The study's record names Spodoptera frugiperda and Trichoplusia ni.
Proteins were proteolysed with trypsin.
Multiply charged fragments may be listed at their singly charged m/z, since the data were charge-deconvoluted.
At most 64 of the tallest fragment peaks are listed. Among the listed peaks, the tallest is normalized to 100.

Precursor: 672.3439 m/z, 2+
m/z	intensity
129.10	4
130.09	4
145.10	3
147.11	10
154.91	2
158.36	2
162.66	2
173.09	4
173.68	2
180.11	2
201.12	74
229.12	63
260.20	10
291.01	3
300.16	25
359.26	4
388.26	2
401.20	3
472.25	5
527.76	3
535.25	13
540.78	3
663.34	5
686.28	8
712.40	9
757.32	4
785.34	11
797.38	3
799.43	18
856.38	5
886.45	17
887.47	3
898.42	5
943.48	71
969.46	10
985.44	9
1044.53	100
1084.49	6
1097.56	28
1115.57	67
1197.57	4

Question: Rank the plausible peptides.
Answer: DLATGSSSHEVLK
Confidence: firm

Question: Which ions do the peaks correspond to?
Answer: 129.10 -> y1-H2O; 130.09 -> y1-NH3; 145.10 -> AT-CO internal; 147.11 -> y1; 173.09 -> AT internal; 201.12 -> a2; 229.12 -> b2; 260.20 -> y2; 300.16 -> b3; 359.26 -> y3; 401.20 -> b4; 472.25 -> y9++; 663.34 -> precursor-H2O++; 712.40 -> y6; 799.43 -> y7; 856.38 -> b9; 943.48 -> y9; 1044.53 -> y10; 1084.49 -> b11; 1097.56 -> y11-H2O; 1115.57 -> y11; 1197.57 -> b12

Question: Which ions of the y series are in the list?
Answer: y1, y2, y3, y6, y7, y9, y10 and y11.

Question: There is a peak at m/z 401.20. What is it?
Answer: m/z 401.20 is labelled b4, which refers to the first 4 residues (DLAT), charge 1+.

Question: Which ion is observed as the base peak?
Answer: The signal at m/z 1044.53 corresponds to y10, namely the last 10 residues (TGSSSHEVLK), charge 1+.

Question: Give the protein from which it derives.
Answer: NADH-ubiquinone oxidoreductase 75 kDa subunit, mitochondrial (LOC113507638, A0A7E5WZL6, Trichoplusia ni), residues 462 to 474 (not unique: other genes encoding it, 1).